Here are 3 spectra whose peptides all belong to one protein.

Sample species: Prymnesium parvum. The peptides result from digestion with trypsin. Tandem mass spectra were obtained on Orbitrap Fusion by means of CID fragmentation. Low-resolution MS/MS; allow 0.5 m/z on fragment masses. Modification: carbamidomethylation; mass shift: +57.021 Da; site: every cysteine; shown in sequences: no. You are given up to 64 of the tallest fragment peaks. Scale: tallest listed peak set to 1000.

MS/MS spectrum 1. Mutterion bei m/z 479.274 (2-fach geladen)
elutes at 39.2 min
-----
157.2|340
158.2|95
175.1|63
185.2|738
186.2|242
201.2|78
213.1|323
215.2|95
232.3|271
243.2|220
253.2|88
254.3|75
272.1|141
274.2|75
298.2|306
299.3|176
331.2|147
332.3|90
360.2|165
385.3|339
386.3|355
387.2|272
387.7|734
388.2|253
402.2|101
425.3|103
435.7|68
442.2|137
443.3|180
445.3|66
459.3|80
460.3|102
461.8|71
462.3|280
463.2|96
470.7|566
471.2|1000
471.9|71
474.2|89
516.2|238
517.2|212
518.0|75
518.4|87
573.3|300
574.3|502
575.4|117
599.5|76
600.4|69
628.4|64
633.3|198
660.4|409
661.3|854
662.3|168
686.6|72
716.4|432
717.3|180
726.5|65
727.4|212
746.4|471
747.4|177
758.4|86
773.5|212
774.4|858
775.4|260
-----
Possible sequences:
1. AILSGGGAVGR	0.99
Fragment matches: [(157.2, "a2"), (175.1, "y1"), (185.2, "b2"), (232.3, "y2"), (298.2, "b3"), (331.2, "y3"), (385.3, "b4"), (402.2, "y4"), (442.2, "b5"), (459.3, "y5"), (516.2, "y6"), (573.3, "y7"), (660.4, "y8"), (726.5, "b9"), (773.5, "y9")]

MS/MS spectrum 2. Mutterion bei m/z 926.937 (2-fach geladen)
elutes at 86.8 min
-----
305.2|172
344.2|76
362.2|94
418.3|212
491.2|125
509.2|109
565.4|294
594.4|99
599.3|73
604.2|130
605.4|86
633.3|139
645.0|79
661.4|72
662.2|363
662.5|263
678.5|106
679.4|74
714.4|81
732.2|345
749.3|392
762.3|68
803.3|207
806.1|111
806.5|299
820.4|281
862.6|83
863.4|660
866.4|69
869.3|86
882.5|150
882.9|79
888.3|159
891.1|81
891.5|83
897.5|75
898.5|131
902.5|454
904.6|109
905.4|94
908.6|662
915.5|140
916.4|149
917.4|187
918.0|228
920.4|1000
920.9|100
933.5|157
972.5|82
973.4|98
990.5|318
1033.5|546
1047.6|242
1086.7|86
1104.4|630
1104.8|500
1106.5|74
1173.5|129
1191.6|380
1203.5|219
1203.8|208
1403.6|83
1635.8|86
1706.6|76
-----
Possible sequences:
1. GNYDSIVALGGGSPMDTAK	0.99
Fragment matches: [(509.2, "a5"), (565.4, "y5"), (633.3, "b6-NH3"), (662.2, "y6"), (732.2, "b7-NH3 or y7-NH3"), (749.3, "y7 or b7"), (803.3, "b8-NH3"), (806.5, "y8"), (820.4, "b8"), (863.4, "y9"), (898.5, "y18²⁺"), (915.5, "b9-H2O"), (916.4, "b9-NH3"), (918.0, "prec-H2O²⁺"), (920.4, "y10"), (933.5, "b9"), (972.5, "b10-H2O"), (973.4, "b10-NH3"), (990.5, "b10"), (1033.5, "y11"), (1047.6, "b11"), (1086.7, "b12-H2O or y12-H2O"), (1104.4, "y12"), (1173.5, "b13-H2O"), (1191.6, "b13"), (1203.5, "y13"), (1403.6, "y15"), (1635.8, "b17"), (1706.6, "b18")]

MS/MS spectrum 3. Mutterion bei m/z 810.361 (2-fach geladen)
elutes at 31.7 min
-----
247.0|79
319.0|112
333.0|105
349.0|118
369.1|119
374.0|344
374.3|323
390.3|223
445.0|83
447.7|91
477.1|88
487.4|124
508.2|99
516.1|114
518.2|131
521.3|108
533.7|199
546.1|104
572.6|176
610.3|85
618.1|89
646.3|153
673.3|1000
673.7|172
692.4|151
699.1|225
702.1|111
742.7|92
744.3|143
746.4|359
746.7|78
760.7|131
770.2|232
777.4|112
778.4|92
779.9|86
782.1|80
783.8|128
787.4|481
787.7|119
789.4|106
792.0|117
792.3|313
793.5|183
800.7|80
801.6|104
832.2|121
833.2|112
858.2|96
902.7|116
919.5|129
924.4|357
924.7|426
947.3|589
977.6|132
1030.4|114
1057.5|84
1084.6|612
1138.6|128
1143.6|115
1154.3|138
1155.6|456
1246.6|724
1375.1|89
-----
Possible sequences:
1. SLYTACHNPSDGAAR	0.99
Fragment matches: [(374.0, "y4"), (508.2, "a5"), (518.2, "b5-H2O"), (673.3, "y7"), (787.4, "y8"), (801.6, "prec-H2O²⁺"), (924.7, "y9"), (947.3, "b8"), (1084.6, "y10"), (1138.6, "y11-NH3"), (1155.6, "y11"), (1246.6, "b11")]

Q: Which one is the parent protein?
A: Alcohol dehydrogenase 4 (AB1Y20_022917, A0AB34JDT8).

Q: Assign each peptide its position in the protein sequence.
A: AILSGGGAVGR (9-19), GNYDSIVALGGGSPMDTAK (87-105), SLYTACHNPSDGAAR (226-240).

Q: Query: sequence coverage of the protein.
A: The peptides include 45 of the 395 residues of the protein (11%).